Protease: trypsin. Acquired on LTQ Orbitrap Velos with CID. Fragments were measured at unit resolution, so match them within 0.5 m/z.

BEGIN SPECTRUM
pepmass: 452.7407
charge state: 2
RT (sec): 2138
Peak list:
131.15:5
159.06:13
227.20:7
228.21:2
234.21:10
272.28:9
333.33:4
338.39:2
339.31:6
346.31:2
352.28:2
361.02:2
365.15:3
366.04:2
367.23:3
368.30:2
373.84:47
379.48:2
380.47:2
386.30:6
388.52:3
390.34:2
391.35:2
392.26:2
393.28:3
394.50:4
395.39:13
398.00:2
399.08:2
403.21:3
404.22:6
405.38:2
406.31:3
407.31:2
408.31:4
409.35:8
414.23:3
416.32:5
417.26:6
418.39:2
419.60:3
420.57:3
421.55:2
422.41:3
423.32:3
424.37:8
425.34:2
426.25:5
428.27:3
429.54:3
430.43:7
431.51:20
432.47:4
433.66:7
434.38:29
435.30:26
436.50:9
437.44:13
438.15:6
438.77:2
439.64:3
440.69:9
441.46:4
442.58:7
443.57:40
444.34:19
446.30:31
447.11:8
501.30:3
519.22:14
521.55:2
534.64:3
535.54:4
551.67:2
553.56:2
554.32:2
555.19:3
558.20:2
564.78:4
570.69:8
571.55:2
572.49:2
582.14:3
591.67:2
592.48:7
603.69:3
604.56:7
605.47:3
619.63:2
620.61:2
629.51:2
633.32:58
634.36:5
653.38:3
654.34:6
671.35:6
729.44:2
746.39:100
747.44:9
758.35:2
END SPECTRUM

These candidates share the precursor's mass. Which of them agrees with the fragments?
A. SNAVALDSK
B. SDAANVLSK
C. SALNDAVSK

C

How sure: 99%
Interpreted peaks:
y2: 234.21
y4: 404.22
y5: 519.22
y6: 633.32
y7: 746.39
y7^2: 373.84
b2: 159.06
b3: 272.28
b7: 671.35
b8: 758.35
b6-H2O: 554.32
b6-NH3: 555.19
b7-H2O: 653.38
b7-NH3: 654.34
a2: 131.15
p-H2O^2: 443.57
y4 13C: 405.38
y6 13C: 634.36
y7 13C: 747.44